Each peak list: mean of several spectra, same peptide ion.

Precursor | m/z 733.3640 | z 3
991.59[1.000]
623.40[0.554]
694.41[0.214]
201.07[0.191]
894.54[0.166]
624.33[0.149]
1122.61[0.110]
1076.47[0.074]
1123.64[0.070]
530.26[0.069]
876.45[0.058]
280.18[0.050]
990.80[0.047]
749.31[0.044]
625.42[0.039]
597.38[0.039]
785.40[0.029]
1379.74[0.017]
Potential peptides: {"AETSSATTAQQMPSLAPML[+6.0201]EK": "90%"}
Mods: a heavy SILAC label on L19; Chemical formula: C85[13C]6H154N24O34S2; Explained intensity: 90%; From protein: Periplasmic serine endoprotease DegP (degP, P0C0V0); Location: 27-47; Protein's organism: Escherichia coli; Order taken from the database: A1-E2, T3-T8, A9-Q11, S14-L15, P17-K21
Interpreted peaks:
y5	623.40
y6 +A	694.41
y8 +SL	894.54
y9 +P	991.59
y10 +M	1122.61
b2 +AE	201.07
b8	749.31
b11 +AQQ	1076.47
y8-H2O	876.45
y5+i	624.33
y10+i	1123.64

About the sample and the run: The sample is from Escherichia coli. Fragmented using HCD. Fragments were measured at unit resolution, so match them within 0.5 m/z.